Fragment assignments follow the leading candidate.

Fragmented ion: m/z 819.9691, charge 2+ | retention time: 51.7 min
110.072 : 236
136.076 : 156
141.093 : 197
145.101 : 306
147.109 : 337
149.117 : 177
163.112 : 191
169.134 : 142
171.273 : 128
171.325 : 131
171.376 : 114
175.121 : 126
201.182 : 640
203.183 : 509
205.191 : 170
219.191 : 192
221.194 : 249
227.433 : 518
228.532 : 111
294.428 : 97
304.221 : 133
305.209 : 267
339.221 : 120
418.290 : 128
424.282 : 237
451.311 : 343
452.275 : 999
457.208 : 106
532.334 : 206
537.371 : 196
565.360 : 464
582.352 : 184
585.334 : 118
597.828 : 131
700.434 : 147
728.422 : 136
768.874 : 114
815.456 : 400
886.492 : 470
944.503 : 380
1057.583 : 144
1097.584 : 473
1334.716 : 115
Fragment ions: 451.311: y1 +K(+304.21); 582.352: y2 +M; 452.275: b1 +(+304.21)-F; 565.360: b2 +L; 728.422: b3 +Y; 815.456: b4 +S; 944.503: b5 +E; 1057.583: b6 +L; 585.334: y7-H2O++; 424.282: a1; 537.371: a2; 700.434: a3; 136.076: immonium Y; 305.209: cleaved tag
Peptide call: (+304.21)-FLYSELMK(+304.21)
Posterior probability: 99%
Monoisotopic mass: 1637.9312 Da | Matched intensity: 39% | Bonds covered: 7 of 7 | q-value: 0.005 | Order taken from the database: none

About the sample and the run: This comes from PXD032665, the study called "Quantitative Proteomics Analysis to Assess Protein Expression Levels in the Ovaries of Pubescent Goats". Taxonomy: Capra hircus. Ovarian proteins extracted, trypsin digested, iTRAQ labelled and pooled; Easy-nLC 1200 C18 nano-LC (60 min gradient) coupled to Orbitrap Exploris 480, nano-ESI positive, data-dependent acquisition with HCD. Digestion was done with trypsin.